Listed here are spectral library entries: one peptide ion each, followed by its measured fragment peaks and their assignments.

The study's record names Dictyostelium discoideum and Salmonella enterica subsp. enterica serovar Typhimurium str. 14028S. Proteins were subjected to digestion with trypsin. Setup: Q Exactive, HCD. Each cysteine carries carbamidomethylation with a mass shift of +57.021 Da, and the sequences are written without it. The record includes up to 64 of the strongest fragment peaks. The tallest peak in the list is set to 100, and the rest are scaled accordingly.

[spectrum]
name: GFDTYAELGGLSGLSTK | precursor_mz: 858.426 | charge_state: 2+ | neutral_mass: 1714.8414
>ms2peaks
101.799 <4.05>
119.049 <8.30>
120.080 <28.00> [immonium F]
129.102 <6.90> [y1-H2O]
130.085 <7.16> [y1-NH3]
136.075 <22.02> [immonium Y]
147.112 <14.38> [y1]
157.060 <3.71>
159.090 <5.15>
173.128 <4.94> [internal-LS-CO]
177.102 <28.66> [a2]
178.055 <4.35>
189.087 <4.91> [internal-ST]
201.122 <8.99> [internal-LS]
205.096 <19.89> [b2]
217.081 <9.28> [internal-DT]
217.378 <3.92>
223.885 <4.82>
233.127 <5.03>
237.122 <5.95> [internal-TY-CO]
248.161 <4.98> [y2]
249.158 <5.19>
265.117 <4.69> [internal-TY]
289.153 <3.58>
320.122 <8.58> [b3]
335.190 <26.27> [y3]
336.154 <4.49> [internal-TYA]
364.147 <9.04> [internal-FDT]
403.160 <15.22> [b4-H2O]
409.180 <8.10>
421.170 <23.43> [b4]
426.193 <4.11>
505.294 <9.27> [y5]
538.229 <5.72>
540.212 <4.33>
566.218 <6.90> [b5-H2O]
570.271 <5.55>
592.325 <31.86> [y6]
705.409 <5.85> [y7]
762.431 <27.27> [y8]
819.316 <4.71>
819.454 <100.00> [y9]
892.438 <4.29>
901.410 <6.02>
932.540 <48.51> [y10]
993.498 <4.28>
1061.576 <35.84> [y11]
1132.621 <51.42> [y12]
1133.609 <8.00>
1176.530 <5.99>
1295.667 <9.29> [y13]
Probability: 99%

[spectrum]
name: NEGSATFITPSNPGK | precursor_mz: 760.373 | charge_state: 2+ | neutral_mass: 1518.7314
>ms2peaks
102.055 <5.58> [immonium E]
110.071 <4.85>
120.080 <3.90> [immonium F]
129.102 <20.61> [y1-H2O]
136.075 <6.41>
143.117 <45.56>
147.112 <11.94> [y1]
171.075 <3.90>
175.119 <3.54>
178.052 <5.19>
185.054 <4.32>
198.087 <3.28>
199.070 <13.62>
204.134 <5.59> [y2]
214.154 <31.69>
216.097 <40.58> [a2]
226.082 <25.07> [b2-H2O]
227.065 <5.35> [b2-NH3]
242.149 <16.60>
244.092 <64.60> [b2]
244.164 <19.38>
281.123 <5.11> [internal-PSN-H2O]
283.107 <3.80> [b3-H2O]
284.087 <6.58> [b3-NH3]
299.133 <19.90> [internal-PSN]
301.113 <21.41> [b3]
301.186 <71.39> [y3]
302.148 <4.70>
353.108 <3.90>
355.161 <3.58>
370.134 <6.50> [b4-H2O]
388.142 <10.89> [b4]
398.202 <5.26> [y4-NH3]
400.181 <5.11> [internal-TPSN]
415.228 <15.50> [y4]
428.176 <4.32>
441.171 <5.87> [b5-H2O]
442.162 <4.01> [b5-NH3]
497.193 <3.85>
502.258 <5.71> [y5]
525.192 <5.51>
543.202 <5.61> [b6-NH3]
582.289 <11.65> [y6-NH3]
599.313 <100.00> [y6]
660.343 <3.98>
672.268 <3.77>
682.343 <4.28> [y7-H2O]
683.333 <4.87> [y7-NH3]
700.359 <63.87> [y7]
733.383 <3.83>
734.373 <4.71>
758.366 <3.59>
803.358 <3.96> [b8-NH3]
813.448 <35.13> [y8]
814.437 <11.81>
944.789 <4.57>
960.513 <29.13> [y9]
961.503 <19.49>
1061.559 <25.61> [y10]
1132.581 <14.65> [y11]
1150.987 <3.82>
1219.617 <3.52> [y12]
1276.638 <15.86> [y13]
1278.606 <7.14>
Probability: 99%

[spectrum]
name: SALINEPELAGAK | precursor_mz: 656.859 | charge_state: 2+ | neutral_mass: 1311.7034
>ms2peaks
101.071 <17.53>
102.055 <9.23> [immonium E]
105.070 <11.05>
110.071 <20.58>
120.080 <36.38>
127.050 <9.38>
127.086 <82.67>
129.102 <72.75> [y1-H2O]
130.065 <53.52>
130.086 <32.57> [y1-NH3]
131.081 <10.69> [a2]
136.075 <40.80>
147.112 <68.07> [y1]
155.081 <38.89>
159.076 <30.18> [b2]
172.071 <32.37>
175.119 <9.15>
178.052 <16.96>
185.164 <59.77>
197.127 <20.35>
199.179 <37.89>
200.138 <18.14> [y2-H2O]
204.133 <20.02>
210.025 <16.85>
213.158 <20.23>
221.100 <8.56>
226.154 <10.92>
227.138 <24.83>
228.133 <21.69>
240.133 <8.84>
244.091 <8.37>
244.163 <38.35> [a3]
246.180 <34.77>
249.097 <41.41>
254.148 <17.88> [b3-H2O]
272.158 <100.00> [b3]
275.169 <10.30> [y3]
277.116 <8.95>
306.117 <29.30>
346.207 <20.87> [y4]
349.160 <18.13>
357.210 <10.99>
369.176 <22.08>
377.154 <52.73>
378.153 <26.15>
406.134 <8.58>
501.298 <25.68>
512.220 <22.53>
522.286 <25.78>
540.216 <40.41>
654.305 <9.65>
685.382 <79.79> [y7]
772.414 <10.06>
814.429 <10.43> [y8]
871.390 <18.86>
883.411 <9.52>
928.470 <95.90> [y9]
929.461 <27.25>
1041.541 <29.54> [y10]
1043.438 <19.79>
1100.552 <13.92>
1112.446 <9.93>
1157.473 <8.97>
1158.467 <16.85>
Probability: 99%